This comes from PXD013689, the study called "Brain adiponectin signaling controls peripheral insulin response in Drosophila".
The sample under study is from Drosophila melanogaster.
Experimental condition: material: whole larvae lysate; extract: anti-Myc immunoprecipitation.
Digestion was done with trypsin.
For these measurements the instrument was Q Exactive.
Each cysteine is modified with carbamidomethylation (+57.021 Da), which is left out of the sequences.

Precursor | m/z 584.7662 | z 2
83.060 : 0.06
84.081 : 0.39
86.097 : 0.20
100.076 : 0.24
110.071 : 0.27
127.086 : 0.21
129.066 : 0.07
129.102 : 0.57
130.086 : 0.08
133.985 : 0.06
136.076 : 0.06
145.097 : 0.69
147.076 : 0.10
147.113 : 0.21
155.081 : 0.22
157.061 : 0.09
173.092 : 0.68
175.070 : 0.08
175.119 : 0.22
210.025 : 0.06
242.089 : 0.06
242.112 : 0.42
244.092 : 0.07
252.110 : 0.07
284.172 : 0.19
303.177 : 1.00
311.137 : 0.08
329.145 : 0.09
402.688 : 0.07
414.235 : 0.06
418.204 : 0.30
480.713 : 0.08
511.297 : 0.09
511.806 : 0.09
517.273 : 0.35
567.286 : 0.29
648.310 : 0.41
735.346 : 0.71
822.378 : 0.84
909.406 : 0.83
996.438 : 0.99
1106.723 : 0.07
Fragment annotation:
* 175.119 = y1 +R
* 303.177 = y2 +Q
* 418.204 = y3 +D
* 517.273 = y4 +V
* 648.310 = y5 +M
* 735.346 = y6 +S
* 822.378 = y7 +S
* 909.406 = y8 +S
* 996.438 = y9 +S
* 173.092 = b2 +AT
* 402.688 = y7-18^2
* 155.081 = b2-18
* 242.112 = b3-18
* 329.145 = b4-18
* 145.097 = a2
* 147.076 = int SS-28
* 157.061 = int SS-18
* 175.070 = int SS
* 244.092 = int DQ
Match: ATSSSSMVDQR, firm, 99%
Mods: none | Formula: C44H77N15O20S | Error: -1.0 ppm | Protein match: SAXO downstream of blistered (Sdb, A1Z9M5) | Protein's organism: Drosophila melanogaster | Precursor neutral mass: 1167.518 Da